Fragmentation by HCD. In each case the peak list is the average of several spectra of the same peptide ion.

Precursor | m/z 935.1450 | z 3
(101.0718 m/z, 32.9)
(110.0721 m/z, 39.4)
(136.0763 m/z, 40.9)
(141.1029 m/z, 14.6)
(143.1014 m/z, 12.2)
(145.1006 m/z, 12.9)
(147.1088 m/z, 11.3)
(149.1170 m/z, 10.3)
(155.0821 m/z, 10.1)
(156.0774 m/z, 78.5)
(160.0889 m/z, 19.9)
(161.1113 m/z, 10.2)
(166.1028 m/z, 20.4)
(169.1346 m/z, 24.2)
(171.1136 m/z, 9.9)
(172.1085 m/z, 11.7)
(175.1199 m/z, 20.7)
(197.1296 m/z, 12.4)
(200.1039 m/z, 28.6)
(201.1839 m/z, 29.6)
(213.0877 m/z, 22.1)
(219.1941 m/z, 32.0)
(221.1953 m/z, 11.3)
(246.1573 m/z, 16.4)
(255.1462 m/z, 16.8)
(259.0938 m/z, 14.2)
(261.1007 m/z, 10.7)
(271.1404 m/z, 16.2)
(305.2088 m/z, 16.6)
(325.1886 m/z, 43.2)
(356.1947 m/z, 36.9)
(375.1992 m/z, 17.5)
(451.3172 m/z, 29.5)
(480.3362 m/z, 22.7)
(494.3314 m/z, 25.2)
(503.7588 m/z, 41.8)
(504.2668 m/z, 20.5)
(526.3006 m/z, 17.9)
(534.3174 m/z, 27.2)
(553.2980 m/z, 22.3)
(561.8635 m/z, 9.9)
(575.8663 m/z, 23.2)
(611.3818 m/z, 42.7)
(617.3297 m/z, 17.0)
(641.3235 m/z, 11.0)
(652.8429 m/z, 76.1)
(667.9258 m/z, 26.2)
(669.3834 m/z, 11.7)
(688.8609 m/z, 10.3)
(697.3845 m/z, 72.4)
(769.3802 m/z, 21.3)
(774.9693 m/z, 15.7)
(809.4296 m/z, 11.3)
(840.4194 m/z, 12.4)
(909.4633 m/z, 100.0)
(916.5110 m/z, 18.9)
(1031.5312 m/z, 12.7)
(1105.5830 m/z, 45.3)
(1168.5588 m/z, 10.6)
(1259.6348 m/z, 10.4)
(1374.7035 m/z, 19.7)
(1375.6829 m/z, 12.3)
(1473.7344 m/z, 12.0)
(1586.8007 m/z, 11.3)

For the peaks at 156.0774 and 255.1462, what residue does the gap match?
The step is 99.0688; valine (V) has residue mass 99.0684 and matches it.

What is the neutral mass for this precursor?
The calculation (m/z − 1.00728) × 3 returns 2802.413 Da.

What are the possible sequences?
(itraq8)-GTAYPDPVQAAFIAEQAGADGITVH (confidence 99%)

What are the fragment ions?
- 101.07: Q immonium
- 110.07: H immonium
- 136.08: Y immonium
- 156.08: y1
- 200.10: internal AGA
- 255.15: y2
- 271.14: internal QAA
- 305.21: tag ion
- 325.19: internal PVQ
- 356.19: y3
- 526.30: y5
- 534.32: b3
- 641.32: y6
- 669.38: a4
- 697.38: b4
- 769.38: y8
- 840.42: y9
- 909.46: b6
- 1105.58: b8
- 1168.56: y12

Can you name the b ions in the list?
b3, b4, b6 and b8.